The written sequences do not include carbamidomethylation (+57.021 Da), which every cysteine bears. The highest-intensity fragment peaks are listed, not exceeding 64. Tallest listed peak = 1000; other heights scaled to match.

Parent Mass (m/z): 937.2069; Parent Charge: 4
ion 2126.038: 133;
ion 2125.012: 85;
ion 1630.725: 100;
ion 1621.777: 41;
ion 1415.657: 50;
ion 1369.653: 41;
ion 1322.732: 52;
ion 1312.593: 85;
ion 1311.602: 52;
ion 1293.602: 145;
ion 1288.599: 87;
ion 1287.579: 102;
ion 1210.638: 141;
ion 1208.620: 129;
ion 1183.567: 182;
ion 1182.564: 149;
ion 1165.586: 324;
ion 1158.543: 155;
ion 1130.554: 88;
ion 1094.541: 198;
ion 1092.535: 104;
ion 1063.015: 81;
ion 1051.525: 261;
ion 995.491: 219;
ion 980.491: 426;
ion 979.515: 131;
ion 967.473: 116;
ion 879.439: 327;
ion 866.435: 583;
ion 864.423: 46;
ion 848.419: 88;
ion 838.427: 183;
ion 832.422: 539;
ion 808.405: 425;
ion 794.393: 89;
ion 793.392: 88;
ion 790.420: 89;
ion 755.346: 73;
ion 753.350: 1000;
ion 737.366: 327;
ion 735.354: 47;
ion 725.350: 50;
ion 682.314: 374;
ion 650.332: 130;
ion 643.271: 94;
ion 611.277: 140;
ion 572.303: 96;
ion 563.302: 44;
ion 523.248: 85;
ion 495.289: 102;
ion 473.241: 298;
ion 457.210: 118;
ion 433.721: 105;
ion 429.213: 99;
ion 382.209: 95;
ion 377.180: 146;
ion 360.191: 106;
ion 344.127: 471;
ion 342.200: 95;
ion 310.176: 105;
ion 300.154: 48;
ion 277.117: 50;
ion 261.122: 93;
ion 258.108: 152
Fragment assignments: 753.350 b8 | 866.435 b9 | 832.422 y6 | 344.127 internal PMD | 682.314 b7 | 879.439 b18-H2O^2+ | 1165.586 b12 | 473.241 y3 | 995.491 y7 | 1094.541 b11 | 1158.543 y8 | 258.108 internal QE | 377.180 b8^2+ | 611.277 b6 | 979.515 b10 | 457.210 internal PMDI | 360.191 internal PYV | 433.721 b9^2+ | 310.176 y2 | 495.289 internal PGLNL | 1287.579 y9 | 1630.725 y12 | 572.303 y4 | 342.200 internal IID | 382.209 internal PGLN | 261.122 internal YP | 848.419 b9-H2O | 2125.012 y17 | 1063.015 y17^2+ | 1415.657 y10 | 300.154 internal IDA | 735.354 b8-H2O | 1621.777 b16
Rank 1: HLDSSAAAIIDAPMDIPGLNLSQQEYYPYVYYK, probability 99%
PTMs: none
Formula: C172H253N39O53S
Monoisotopic mass: 3744.8022 Da
Intensity explained: 62%
Cleavages seen: 17 of 32
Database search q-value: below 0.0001
Source protein: V-type proton ATPase subunit C 1 (Atp6v1c1, Q9Z1G3)
Protein positions: 341-373
Neutral mass: 3744.798 Da
Order not fixed by the main ion series: H1-A6, P13-I16, P17-L21, S22-Q23, P28-Y29, Y32-K33
Probably co-isolated: EKLCYVALDFEQEMATAASSSSLEK, 3+, precursor 936.44. Ions: 563.302 y5 | 650.332 y6 | 737.366 y7 | 793.392 b6 | 808.405 y8 | 864.423 b7 | 980.491 y10 | 1051.525 y11 | 1092.535 b9 | 1182.564 y12 | 1311.602 y13

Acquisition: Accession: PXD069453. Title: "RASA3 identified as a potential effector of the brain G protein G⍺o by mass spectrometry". Sample source (organism): Mus musculus. Conditions of this sample: material: whole brain lysate immunoprecipitate; treatment: anti-Gαo IP, GTPγS; dose: 100 µM nucleotide; extract: gel plug in-gel tryptic digest. The peptides come from proteins digested with trypsin. The mass spectrometer used for acquisition was Q Exactive Plus.